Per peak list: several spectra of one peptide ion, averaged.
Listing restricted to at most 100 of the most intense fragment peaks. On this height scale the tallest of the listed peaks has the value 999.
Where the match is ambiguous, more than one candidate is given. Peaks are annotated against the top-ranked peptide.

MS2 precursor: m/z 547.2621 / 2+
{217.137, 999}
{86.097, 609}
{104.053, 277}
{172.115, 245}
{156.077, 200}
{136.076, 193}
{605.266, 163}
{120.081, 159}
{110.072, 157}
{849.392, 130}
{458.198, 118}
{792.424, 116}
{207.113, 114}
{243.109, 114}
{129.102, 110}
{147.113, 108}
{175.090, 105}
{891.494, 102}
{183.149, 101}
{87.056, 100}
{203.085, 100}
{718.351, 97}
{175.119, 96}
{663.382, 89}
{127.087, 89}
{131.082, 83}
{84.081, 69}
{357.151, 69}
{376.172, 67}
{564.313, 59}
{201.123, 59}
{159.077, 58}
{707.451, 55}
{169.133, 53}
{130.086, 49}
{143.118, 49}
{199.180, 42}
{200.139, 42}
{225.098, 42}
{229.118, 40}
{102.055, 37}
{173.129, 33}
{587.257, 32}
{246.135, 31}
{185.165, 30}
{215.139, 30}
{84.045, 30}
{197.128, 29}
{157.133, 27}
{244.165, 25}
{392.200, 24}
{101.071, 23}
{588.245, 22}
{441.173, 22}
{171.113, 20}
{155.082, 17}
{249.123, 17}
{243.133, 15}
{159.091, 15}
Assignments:
156.08 y1+ +H
243.11 y2+ +S
357.15 y3+ +N
458.20 y4+ +T
605.27 y5+ +F
718.35 y6+ +L
849.39 y7+ +M
376.17 b3+ +MIM
225.10 y2-H2O+
441.17 y4-NH3+
587.26 y5-H2O+
588.25 y5-NH3+
217.14 a2+
249.12 int FT
392.20 int MLF
86.10 imm(L/I)
87.06 imm(N)
104.05 imm(M)
110.07 imm(H)
120.08 imm(F)
Possible identities:
#1 MIMLFTNSH | very strong
Molecular formula: C48H76N12O13S2
Monoisotopic mass: 1092.5096 Da
Intensity explained: 57%
Backbone bonds with an ion: 7 of 8
Source protein: Lysine--tRNA ligase, heat inducible (lysU, P0A8N5)
Location: 482-490
Organism: Escherichia coli
Order taken from the database: M1-I2

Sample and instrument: The sample originates from Escherichia coli. The data were collected using HCD fragmentation.